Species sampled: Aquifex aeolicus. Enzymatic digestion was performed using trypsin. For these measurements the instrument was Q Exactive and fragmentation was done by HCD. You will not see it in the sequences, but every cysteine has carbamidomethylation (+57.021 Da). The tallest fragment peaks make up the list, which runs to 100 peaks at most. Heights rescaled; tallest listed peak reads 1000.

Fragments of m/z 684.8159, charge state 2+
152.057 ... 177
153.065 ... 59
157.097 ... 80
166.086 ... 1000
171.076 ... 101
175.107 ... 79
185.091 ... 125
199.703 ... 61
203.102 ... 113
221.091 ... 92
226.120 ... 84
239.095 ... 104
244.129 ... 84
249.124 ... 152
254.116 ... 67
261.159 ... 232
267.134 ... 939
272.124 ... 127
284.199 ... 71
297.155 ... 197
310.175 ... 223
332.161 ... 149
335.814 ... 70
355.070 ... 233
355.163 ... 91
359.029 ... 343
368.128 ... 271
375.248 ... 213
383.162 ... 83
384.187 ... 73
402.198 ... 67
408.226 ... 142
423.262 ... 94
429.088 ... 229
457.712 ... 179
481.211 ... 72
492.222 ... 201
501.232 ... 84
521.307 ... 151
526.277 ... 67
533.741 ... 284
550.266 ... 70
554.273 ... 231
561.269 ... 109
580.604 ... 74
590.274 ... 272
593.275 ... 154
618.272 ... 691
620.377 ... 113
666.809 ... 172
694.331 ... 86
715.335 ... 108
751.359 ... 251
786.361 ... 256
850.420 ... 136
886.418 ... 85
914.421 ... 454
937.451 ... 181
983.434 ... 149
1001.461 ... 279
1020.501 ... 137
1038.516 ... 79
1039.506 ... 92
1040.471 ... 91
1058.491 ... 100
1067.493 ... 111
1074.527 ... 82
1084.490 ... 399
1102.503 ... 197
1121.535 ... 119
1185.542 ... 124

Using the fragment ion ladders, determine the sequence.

The precursor sits at m/z 684.8159 with charge 2+, so the neutral mass is 1367.617 Da.

Start at 19.018 (water plus a proton) and follow the y series from the C-terminus:
y1 166.086: +147.068 = F
y2 267.134: +101.048 = T
y? 751.359: +484.225 = a gap, not read here
Intact peptide (MH+) less the final y ion: 617.27 = a gap, not read here

The b ladder begins at 1.007 (a proton) and is read from the N-terminus:
b2 221.091: +220.084 = a gap that may be G + Y (this step gives no order)
b3 368.128: +147.037 = M(+15.99)
b4 481.211: +113.083 = L/I
b5 618.272: +137.061 = H
b6 715.335: +97.063 = P
b7 786.361: +71.026 = A
b8 914.421: +128.060 = Q
b9 1001.461: +87.040 = S
b10 1102.503: +101.042 = T
Spacing between the final b ion and MH+ minus water: 248.11 = a gap that may be F + T (this step gives no order)

These steps get as far as {220.084}M(ox)LHPAQSTTF, leaving the gaps open. L = Leu or Ile.

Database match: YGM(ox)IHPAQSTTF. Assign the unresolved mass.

YG weighs 220.085, for the gap of 220.084.
The whole peptide comes to 1367.618 Da, against 1367.617 measured.

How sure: near certain
Peak annotations: {"166.086": "y(1)", "267.134": "y(2)", "751.359": "y(7)", "221.091": "b(2)", "368.128": "b(3)", "481.211": "b(4)", "618.272": "b(5)", "715.335": "b(6)", "786.361": "b(7)", "914.421": "b(8)", "457.712": "b(8) 2+", "1001.461": "b(9)", "501.232": "b(9) 2+", "1102.503": "b(10)", "249.124": "y(2)-H2O", "554.273": "b(5)-CH4SO", "850.420": "b(8)-CH4SO", "937.451": "b(9)-CH4SO", "983.434": "b(9)-H2O", "492.222": "b(9)-H2O 2+", "1084.490": "b(10)-H2O", "1185.542": "b(11)-H2O", "593.275": "b(11)-H2O 2+", "590.274": "a(5)", "175.107": "internal TT-CO", "185.091": "internal TT-H2O", "203.102": "internal TT", "297.155": "internal PAQ", "384.187": "internal PAQS"}